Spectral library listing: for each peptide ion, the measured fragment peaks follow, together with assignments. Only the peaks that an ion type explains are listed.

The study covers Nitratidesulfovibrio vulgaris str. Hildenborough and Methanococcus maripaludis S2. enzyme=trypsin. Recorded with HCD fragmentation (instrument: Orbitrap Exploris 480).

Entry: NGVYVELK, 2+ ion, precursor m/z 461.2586
129.103 / 0.45 y1-H2O
130.087 / 0.14 y1-NH3
136.076 / 0.39 Imm-Y
144.077 / 0.15 a2
147.113 / 0.30 y1
172.072 / 0.45 b2
260.198 / 0.30 y2
271.141 / 0.24 b3
371.230 / 0.23 y3-H2O
389.241 / 0.26 y3
392.184 / 0.24 int. YVE
488.311 / 0.30 y4
651.374 / 1.00 y5
750.439 / 0.12 y6
807.465 / 0.20 y7
Probability: 99%

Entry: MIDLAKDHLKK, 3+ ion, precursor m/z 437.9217
104.053 / 0.52 Imm-M
129.102 / 0.46 y1-H2O
130.086 / 0.11 y1-NH3
147.113 / 0.21 y1
201.124 / 0.27 int. ID-CO
217.137 / 1.00 a2
229.119 / 0.21 int. ID
245.133 / 0.09 b2
275.209 / 0.14 y2
300.156 / 0.07 int. DLA
420.260 / 0.16 y7++
476.801 / 0.28 y8++
494.274 / 0.07 int. KDHL
525.805 / 0.13 y9-NH3++
534.315 / 0.77 y9++
590.858 / 0.41 y10++
640.378 / 0.14 y5
768.476 / 0.15 y6
839.511 / 0.21 y7
Probability: 99%

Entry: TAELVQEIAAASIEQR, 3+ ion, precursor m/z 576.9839
102.055 / 0.18 Imm-E
143.082 / 0.12 int. AA
145.098 / 0.30 a2
173.093 / 0.30 b2
175.120 / 0.21 y1
258.109 / 0.14 int. QE
302.136 / 0.18 b3
303.179 / 0.22 y2
357.179 / 0.10 int. VQE
415.221 / 0.22 b4
432.221 / 0.35 y3
514.287 / 0.27 b5
545.305 / 0.35 y4
632.338 / 0.95 y5
642.346 / 0.20 b6
703.376 / 0.88 y6
753.384 / 0.10 b7-H2O
771.390 / 0.61 b7
774.414 / 0.84 y7
845.451 / 1.00 y8
884.474 / 0.13 b8
955.520 / 0.10 b9
958.542 / 0.15 y9
Probability: 90%

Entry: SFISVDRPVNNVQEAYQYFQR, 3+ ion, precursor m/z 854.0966
101.071 / 0.12 Imm-Q
120.081 / 0.20 Imm-F
136.076 / 0.19 Imm-Y
175.120 / 0.20 y1
207.114 / 0.97 a2
235.109 / 0.82 b2
258.110 / 0.12 int. QE
303.178 / 0.13 y2
348.194 / 0.23 b3
417.216 / 0.11 b4-H2O
450.248 / 0.23 y3
607.786 / 0.13 y9-H2O++
613.312 / 0.36 y4
615.320 / 0.20 b11++
664.854 / 0.11 b12++
741.372 / 0.41 y5
805.425 / 0.20 b7
904.436 / 0.57 y6
956.480 / 0.16 y15++
975.473 / 0.56 y7
1001.549 / 0.15 b9
1013.999 / 0.27 y16++
1063.538 / 0.21 y17++
1098.539 / 0.25 y18-NH3++
1104.517 / 0.61 y8
1107.052 / 1.00 y18++
1115.588 / 0.16 b10
1163.584 / 0.47 y19++
1215.554 / 0.16 y9-NH3
1229.634 / 0.28 b11
1232.576 / 0.77 y9
1328.701 / 0.24 b12
Probability: 99%